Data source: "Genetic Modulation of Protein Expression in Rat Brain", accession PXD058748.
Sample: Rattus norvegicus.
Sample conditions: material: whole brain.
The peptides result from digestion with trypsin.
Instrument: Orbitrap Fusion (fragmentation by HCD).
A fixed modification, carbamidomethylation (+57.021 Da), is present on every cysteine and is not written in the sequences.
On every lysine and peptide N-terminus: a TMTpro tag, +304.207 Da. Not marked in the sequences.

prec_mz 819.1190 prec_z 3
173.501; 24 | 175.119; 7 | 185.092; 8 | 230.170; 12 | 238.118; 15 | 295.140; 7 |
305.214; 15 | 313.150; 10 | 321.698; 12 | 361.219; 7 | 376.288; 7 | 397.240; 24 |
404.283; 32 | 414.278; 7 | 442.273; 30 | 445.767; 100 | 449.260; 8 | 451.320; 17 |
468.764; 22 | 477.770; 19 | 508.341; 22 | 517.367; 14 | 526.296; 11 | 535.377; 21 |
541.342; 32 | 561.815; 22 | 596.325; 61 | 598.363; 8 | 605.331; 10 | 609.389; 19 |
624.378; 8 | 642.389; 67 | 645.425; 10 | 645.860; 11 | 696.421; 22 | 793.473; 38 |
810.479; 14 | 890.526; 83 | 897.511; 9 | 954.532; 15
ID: HVTPASGPASVAADPPSTGK
Probability: 0.99
Modified residues: only the fixed ones
Elemental formula: C95[13C]14H177N25[15N]4O34
Calculated mass: 2454.3364 Da
Precursor mass error: -0.5 ppm
Explained intensity: 82%
Fragment ions: 451.32 -> y1 | 508.34 -> y2 | 609.39 -> y3 | 696.42 -> y4 | 793.47 -> y5 | 397.24 -> y5++ | 890.53 -> y6 | 445.77 -> y6++ | 442.27 -> b1 | 541.34 -> b2 | 642.39 -> b3 | 321.70 -> b3++ | 810.48 -> b5 | 897.51 -> b6 | 449.26 -> b6++ | 954.53 -> b7 | 477.77 -> b7++ | 526.30 -> b8++ | 561.82 -> b9++ | 605.33 -> b10++ | 624.38 -> b3-H2O | 361.22 -> b4-H2O++ | 468.76 -> b7-H2O++ | 596.33 -> b10-H2O++ | 645.86 -> b11-H2O++ | 414.28 -> a1 | 185.09 -> internal PS | 313.15 -> internal PASG | 305.21 -> whole tag